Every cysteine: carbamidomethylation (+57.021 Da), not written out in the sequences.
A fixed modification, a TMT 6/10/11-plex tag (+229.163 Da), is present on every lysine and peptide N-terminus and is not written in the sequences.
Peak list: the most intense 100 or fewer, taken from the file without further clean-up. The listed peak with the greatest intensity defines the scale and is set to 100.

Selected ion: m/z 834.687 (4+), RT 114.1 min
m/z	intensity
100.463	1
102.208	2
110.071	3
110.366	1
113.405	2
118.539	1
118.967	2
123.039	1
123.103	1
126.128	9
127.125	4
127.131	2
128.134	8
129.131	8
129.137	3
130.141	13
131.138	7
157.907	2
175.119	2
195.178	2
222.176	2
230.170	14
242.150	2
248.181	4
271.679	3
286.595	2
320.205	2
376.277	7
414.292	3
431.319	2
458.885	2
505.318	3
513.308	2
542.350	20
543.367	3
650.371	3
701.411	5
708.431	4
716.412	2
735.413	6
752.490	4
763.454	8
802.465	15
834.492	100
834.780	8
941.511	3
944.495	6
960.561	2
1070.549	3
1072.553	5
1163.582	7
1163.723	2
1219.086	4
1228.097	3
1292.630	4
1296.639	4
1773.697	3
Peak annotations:
* 110.07 = H immonium
* 126.13 = reporter ion
* 127.13 = reporter ion
* 127.13 = reporter ion
* 128.13 = reporter ion
* 129.13 = reporter ion
* 129.14 = reporter ion
* 130.14 = reporter ion
* 131.14 = reporter ion
* 175.12 = y1
* 230.17 = whole tag
* 242.15 = internal-LQ
* 414.29 = b2
* 542.35 = b3
* 701.41 = y5
* 752.49 = b5
* 941.51 = y14^2+
* 944.50 = y8
* 1070.55 = y16^2+
* 1072.55 = y9
* 1163.58 = y18^2+
* 1219.09 = y19-18^2+
* 1228.10 = y19^2+
* 1292.63 = y20^2+
* 1296.64 = y11
Peptide: ALQPLEEGEEEEKVSHQAGDNWLIR
Conf.: 99%
PTMs: only the fixed ones
Molecular formula: C140[13C]8H233N37[15N]2O48
Matched intensity: 42%
Bond coverage: 12 of 24
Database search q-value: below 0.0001
Protein match: Major vault protein (MVP, A0ABI7ZBV4)
Residues: 336-360
Precursor neutral mass: 3334.719 Da

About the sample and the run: The sample was obtained from Felis catus. Proteins were proteolysed with trypsin. The measurements were made on Orbitrap Fusion Lumos.